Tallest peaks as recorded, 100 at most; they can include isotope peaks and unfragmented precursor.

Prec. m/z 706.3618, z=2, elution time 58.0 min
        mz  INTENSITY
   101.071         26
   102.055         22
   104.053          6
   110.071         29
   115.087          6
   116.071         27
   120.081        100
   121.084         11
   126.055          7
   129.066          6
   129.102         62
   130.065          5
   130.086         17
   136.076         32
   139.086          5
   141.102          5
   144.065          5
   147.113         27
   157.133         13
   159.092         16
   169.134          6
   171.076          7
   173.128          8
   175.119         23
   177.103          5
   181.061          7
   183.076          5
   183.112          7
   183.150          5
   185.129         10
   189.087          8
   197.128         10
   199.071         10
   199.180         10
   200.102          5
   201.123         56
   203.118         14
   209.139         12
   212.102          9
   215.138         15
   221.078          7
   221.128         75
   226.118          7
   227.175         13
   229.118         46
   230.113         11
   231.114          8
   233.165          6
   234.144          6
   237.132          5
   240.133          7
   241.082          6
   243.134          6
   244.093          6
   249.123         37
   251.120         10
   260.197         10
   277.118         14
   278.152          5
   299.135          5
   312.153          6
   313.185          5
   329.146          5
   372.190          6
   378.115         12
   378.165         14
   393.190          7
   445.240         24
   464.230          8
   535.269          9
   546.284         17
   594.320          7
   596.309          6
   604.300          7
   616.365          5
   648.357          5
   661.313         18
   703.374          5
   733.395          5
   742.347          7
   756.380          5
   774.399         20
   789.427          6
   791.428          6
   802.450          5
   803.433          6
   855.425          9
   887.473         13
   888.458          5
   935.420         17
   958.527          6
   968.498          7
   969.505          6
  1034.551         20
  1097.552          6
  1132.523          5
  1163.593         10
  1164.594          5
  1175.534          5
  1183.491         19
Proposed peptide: TFEFLLDTPNSK
Est. probability: 0.99
Modifications: none
Formula: C65H98N14O21
Monoisotopic mass: 1410.7031 Da
Backbone bonds with an ion: 8 of 11
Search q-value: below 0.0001
Source protein: LOW QUALITY PROTEIN: apolipophorins-like (LOC103505251, A0A3Q0IJI9)
Protein positions: 609-620
Order not fixed by the main ion series: T1-F2, F4-L5, P9-N10
Peak labels: 102.055 imm E; 120.081 imm F; 121.084 imm F iso1; 129.102 y1-H2O; 130.086 y1-NH3; 147.113 y1; 221.128 a2; 234.144 y2; 249.123 b2; 299.135 internal PNS; 378.165 b3; 445.240 y4; 546.284 y5; 661.313 y6; 733.395 b6-H2O; 774.399 y7; 1034.551 y9; 1163.593 y10; 1164.594 y10 iso1

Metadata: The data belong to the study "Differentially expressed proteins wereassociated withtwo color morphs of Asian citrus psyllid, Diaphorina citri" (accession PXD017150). Sample source (organism): Diaphorina citri. Proteolytic enzyme: trypsin. MS used: Q Exactive.